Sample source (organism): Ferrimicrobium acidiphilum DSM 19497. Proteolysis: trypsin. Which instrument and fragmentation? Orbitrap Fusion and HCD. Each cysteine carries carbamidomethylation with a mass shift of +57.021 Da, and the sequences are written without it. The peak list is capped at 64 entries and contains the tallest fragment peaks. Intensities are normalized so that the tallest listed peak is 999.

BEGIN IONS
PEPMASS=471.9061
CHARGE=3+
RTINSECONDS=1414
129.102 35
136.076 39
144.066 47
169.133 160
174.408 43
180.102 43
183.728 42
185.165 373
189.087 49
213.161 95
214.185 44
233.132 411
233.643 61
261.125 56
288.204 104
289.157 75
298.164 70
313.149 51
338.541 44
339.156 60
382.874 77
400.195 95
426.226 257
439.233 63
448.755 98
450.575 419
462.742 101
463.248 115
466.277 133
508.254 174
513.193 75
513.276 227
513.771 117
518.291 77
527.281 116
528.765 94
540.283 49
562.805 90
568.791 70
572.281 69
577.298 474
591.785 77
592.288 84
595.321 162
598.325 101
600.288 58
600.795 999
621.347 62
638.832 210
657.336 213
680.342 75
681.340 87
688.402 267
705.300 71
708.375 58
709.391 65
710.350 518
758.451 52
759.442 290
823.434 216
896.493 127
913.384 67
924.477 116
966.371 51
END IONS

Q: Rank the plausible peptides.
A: M(ox)IGATTLDEYRK
Estimated confidence: 0.99

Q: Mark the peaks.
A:
* 129.102 = y1-H2O
* 136.076 = Y immonium
* 233.132 = a2
* 233.643 = y3^2+
* 261.125 = b2
* 289.157 = y4-H2O^2+
* 298.164 = y4^2+
* 450.575 = p-CH4SO^3+
* 462.742 = y7^2+
* 463.248 = y7^2+ 13C
* 466.277 = y3
* 513.276 = y8^2+
* 527.281 = b6-CH4SO
* 540.283 = y9-NH3^2+
* 568.791 = y10-NH3^2+
* 577.298 = y10^2+
* 595.321 = y4
* 710.350 = y5
* 823.434 = y6
* 924.477 = y7

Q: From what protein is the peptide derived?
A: Chaperone protein ClpB (clpB, A0A0D8FVV8), residues 298 to 309.

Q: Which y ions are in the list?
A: y3, y4, y5, y6, y7, y8 and y10.

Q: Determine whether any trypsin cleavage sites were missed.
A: After R11; 1 in total.